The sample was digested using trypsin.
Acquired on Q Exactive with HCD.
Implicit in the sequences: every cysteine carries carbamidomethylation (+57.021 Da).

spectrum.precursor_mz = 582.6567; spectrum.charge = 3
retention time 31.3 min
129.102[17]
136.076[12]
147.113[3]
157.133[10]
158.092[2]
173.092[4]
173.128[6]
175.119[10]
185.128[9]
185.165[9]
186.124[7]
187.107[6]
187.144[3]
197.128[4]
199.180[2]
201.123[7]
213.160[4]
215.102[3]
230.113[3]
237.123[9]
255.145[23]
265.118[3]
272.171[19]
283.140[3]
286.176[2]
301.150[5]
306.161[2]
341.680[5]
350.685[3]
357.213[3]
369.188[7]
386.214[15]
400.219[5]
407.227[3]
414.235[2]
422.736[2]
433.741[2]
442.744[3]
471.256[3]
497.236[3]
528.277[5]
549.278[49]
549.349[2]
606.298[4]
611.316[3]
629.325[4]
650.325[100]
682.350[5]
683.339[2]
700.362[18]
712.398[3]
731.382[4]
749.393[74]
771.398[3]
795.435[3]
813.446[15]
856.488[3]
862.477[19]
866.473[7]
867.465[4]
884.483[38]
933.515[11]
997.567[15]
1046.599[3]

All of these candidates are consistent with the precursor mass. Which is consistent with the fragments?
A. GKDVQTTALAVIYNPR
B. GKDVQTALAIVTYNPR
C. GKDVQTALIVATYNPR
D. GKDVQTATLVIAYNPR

Option B, GKDVQTALAIVTYNPR. Matched b and y ions per candidate: 9 for A, 21 for B, 16 for C and 12 for D.

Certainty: 99%
What each peak is: [(136.076, "Y immonium"), (157.133, "internal-AL-CO"), (158.092, "y1-NH3"), (173.092, "internal-TA"), (173.128, "internal-VT-CO"), (175.119, "y1"), (185.128, "internal-AL"), (185.165, "internal-IV-CO"), (186.124, "b2"), (187.107, "internal-DV-CO"), (201.123, "internal-VT"), (213.160, "internal-IV"), (215.102, "internal-DV"), (230.113, "internal-QT"), (237.123, "internal-TY-CO"), (255.145, "y2-NH3"), (265.118, "internal-TY"), (272.171, "y2"), (283.140, "b3-H2O"), (286.176, "internal-TAL"), (301.150, "b3"), (306.161, "b6-H2O(2+)"), (341.680, "b7-H2O(2+)"), (350.685, "b7(2+)"), (357.213, "internal-TALA"), (369.188, "y3-NH3"), (386.214, "y3"), (400.219, "b4"), (407.227, "b8(2+)"), (414.235, "internal-QTAL"), (422.736, "y7-H2O(2+)"), (433.741, "b9-H2O(2+)"), (442.744, "b9(2+)"), (471.256, "internal-KDVQ"), (528.277, "b5"), (549.278, "y4"), (611.316, "b6-H2O"), (629.325, "b6"), (650.325, "y5"), (682.350, "b7-H2O"), (683.339, "b7-NH3"), (700.362, "b7"), (731.382, "y6-H2O"), (749.393, "y6"), (795.435, "b8-H2O"), (813.446, "b8"), (856.488, "a9"), (862.477, "y7"), (866.473, "b9-H2O"), (884.483, "b9"), (933.515, "y8"), (997.567, "b10"), (1046.599, "y9")]